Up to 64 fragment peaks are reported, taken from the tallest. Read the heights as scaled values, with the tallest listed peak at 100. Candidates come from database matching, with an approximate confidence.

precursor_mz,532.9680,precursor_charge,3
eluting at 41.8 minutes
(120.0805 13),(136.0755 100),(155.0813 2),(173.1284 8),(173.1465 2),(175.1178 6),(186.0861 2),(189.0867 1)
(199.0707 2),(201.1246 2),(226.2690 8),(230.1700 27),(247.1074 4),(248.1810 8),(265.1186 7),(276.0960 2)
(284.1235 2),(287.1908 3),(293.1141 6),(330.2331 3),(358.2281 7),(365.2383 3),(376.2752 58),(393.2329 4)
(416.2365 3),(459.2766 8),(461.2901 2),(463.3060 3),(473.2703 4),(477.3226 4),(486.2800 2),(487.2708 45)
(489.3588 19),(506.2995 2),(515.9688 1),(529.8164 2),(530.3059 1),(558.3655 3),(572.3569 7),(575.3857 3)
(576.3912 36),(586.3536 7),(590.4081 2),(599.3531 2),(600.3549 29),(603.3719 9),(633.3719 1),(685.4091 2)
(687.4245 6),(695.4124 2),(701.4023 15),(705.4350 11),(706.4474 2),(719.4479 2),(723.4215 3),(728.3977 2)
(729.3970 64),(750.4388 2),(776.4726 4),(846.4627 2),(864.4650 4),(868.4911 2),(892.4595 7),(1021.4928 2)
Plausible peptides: {"(tmt)-GAELEYESLK(tmt)": 0.99}
Modifications: a TMT 6/10/11-plex tag on the N-terminus and a TMT 6/10/11-plex tag on K10
Formula: C66[13C]8H119N13[15N]2O23
Calculated mass: 1595.8812 Da
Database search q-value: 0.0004
Protein's organism: Homo sapiens
Precursor neutral mass: 1595.882 Da
Stretches of unproven order: none
Annotated peaks: 136.08 imm(Y); 173.13 int(SL-CO); 201.12 int(SL); 230.17 whole tag; 265.12 int(EY-CO); 287.19 b1; 293.11 int(EY); 330.23 a2; 358.23 b2; 376.28 y1; 459.28 a3; 487.27 b3; 489.36 y2; 572.36 a4; 576.39 y3; 600.35 b4; 687.42 y4-H2O; 701.40 a5; 705.44 y4; 729.40 b5; 864.47 a6; 868.49 y5; 892.46 b6; 1021.49 b7

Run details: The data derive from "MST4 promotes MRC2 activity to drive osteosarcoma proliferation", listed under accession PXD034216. Taxon: Homo sapiens. Recorded for this sample: strain: SaOS-2; material: osteosarcoma cells; tmt mix: MST4 overexpression and empty vector control, three replicates each. The proteins were cleaved with trypsin. The fragmentation method was HCD, and the measurements were made on Orbitrap Fusion.